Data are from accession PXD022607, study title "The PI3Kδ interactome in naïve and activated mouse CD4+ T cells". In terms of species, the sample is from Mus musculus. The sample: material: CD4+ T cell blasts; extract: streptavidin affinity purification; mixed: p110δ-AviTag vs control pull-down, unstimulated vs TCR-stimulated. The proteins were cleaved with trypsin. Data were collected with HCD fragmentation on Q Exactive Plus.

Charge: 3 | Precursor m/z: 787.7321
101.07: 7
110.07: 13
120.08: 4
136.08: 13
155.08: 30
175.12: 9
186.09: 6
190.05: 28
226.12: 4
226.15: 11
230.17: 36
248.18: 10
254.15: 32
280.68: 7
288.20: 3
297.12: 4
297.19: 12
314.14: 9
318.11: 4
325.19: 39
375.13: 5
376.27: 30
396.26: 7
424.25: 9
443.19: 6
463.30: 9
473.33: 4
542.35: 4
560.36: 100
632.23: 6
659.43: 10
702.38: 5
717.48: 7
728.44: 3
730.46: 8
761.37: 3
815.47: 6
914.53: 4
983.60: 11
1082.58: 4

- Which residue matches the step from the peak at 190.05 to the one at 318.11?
  The distance between the peaks is 128.06, which fits the residue mass of glutamine (Q), 128.06.

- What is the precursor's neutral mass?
  2360.174 Da, from (m/z − 1.00728) × 3.

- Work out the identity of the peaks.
  376.27 (y1), 463.30 (y2), 560.36 (y3), 280.68 (y3(2+)), 659.43 (y4), 730.46 (y5), 983.60 (y8), 190.05 (b1), 318.11 (b2), 375.13 (b3), 632.23 (b5), 542.35 (y3-18), 155.08 (int(PG)), 186.09 (int(QG)), 254.15 (int(VPG)), 314.14 (int(QGQ)), 325.19 (int(PGVA)), 424.25 (int(PGVAV)), 443.19 (int(QGQE)), 101.07 (Q immonium), 230.17 (cleaved tag)

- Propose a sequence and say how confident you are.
  [Acetyl]-M[Oxidation]QGQEQTTM[Oxidation]AVVPGVAVPSK[TMT6plex] [0.99]